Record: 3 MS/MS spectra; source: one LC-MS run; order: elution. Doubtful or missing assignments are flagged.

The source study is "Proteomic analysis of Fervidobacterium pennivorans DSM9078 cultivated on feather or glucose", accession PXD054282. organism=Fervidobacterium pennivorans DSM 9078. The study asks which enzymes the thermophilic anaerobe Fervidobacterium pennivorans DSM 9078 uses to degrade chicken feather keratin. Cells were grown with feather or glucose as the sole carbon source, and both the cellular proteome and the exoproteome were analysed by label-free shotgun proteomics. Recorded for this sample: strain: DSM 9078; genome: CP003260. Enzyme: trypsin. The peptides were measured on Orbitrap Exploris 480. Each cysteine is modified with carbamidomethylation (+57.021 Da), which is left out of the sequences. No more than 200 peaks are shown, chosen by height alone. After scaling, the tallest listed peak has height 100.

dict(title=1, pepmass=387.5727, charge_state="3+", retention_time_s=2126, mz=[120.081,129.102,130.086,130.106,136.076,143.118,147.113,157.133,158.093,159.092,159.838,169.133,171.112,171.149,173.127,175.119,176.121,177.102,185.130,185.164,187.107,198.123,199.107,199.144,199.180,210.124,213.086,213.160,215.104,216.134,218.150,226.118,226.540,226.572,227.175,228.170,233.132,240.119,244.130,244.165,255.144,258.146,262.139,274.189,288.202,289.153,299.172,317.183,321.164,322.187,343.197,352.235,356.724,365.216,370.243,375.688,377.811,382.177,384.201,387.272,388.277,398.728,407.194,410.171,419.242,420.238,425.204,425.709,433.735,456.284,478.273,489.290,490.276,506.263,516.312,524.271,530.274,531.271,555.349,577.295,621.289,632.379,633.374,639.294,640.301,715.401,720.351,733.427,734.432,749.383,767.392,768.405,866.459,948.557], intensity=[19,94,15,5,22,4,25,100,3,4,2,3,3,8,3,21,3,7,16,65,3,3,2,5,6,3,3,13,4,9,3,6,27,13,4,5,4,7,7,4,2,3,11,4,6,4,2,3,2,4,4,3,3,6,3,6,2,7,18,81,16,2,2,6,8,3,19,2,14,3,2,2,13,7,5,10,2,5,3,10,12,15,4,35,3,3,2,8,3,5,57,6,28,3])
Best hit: VISKTPGLFAK
P(correct): 75%
Also possible: other (prob. 25%)
Matched peaks:
m/z 120.081: imm(F)
m/z 129.102: y1-H2O
m/z 130.086: y1-NH3
m/z 130.106: y1-H2O isotope
m/z 147.113: y1
m/z 185.164: a2
m/z 213.160: b2
m/z 218.150: y2
m/z 365.216: y3
m/z 632.379: y6
m/z 733.427: y7
m/z 734.432: y7 isotope
m/z 948.557: y9
Probable second peptide in the scan: AIIVKDVYDK (3+), giving b2 185.130, y2 262.139, y3 425.204, y4 524.271, y6 767.392, y7 866.459

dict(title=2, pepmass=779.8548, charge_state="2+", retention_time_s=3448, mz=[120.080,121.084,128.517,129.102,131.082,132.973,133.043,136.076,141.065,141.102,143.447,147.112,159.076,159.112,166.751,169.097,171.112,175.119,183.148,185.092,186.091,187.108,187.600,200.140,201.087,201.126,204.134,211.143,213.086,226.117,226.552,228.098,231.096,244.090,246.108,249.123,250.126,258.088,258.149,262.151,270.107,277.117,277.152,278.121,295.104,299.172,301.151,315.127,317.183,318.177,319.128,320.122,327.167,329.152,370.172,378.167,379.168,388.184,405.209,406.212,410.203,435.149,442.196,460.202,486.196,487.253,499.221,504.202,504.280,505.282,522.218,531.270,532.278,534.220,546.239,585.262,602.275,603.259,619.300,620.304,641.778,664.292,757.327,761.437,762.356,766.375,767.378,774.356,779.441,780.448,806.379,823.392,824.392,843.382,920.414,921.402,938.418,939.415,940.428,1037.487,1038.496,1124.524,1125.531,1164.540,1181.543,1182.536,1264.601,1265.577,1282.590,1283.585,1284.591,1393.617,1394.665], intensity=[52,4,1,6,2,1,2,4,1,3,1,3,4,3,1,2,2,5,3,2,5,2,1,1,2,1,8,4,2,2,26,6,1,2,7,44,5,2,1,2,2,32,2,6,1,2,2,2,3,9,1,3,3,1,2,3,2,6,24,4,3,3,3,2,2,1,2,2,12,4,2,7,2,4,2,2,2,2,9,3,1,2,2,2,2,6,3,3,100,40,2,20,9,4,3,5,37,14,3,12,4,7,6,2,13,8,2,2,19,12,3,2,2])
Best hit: unidentified

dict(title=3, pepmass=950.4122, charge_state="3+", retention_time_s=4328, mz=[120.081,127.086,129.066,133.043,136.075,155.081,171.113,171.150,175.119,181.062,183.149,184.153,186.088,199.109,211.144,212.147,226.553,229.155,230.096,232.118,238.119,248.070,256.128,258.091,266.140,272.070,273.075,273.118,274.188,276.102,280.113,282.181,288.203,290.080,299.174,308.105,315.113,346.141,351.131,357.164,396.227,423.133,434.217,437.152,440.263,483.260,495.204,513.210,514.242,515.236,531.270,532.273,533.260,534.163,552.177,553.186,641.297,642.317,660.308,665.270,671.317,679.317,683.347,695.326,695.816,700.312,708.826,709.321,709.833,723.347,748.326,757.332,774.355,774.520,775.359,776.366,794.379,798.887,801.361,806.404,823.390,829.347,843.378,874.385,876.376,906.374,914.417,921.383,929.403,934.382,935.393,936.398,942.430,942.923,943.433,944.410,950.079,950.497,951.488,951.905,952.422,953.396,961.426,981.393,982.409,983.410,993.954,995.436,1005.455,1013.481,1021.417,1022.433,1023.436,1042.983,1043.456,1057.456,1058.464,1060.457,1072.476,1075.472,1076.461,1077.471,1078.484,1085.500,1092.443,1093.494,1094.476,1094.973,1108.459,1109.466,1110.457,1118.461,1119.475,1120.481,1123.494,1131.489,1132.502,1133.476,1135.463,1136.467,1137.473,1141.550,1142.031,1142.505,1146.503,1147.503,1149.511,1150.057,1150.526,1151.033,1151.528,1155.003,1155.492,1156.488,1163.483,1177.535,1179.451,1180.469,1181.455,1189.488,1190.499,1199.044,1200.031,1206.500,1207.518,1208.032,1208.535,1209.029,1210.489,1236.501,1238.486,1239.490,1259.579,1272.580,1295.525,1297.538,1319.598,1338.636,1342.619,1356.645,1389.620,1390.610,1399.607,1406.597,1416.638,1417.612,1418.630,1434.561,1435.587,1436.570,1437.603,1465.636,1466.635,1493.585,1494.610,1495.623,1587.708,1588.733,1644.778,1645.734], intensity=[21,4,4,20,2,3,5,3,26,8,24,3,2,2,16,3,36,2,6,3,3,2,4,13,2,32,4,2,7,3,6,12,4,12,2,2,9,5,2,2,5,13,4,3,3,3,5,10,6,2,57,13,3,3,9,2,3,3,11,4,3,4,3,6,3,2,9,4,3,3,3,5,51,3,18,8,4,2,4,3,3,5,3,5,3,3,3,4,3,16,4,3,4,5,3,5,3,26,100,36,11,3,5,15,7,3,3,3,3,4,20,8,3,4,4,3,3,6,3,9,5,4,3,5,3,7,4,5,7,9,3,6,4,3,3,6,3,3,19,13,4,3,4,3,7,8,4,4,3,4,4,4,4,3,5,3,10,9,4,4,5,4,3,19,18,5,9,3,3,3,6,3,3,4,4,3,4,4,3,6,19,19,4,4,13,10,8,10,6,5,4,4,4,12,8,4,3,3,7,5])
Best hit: no reliable match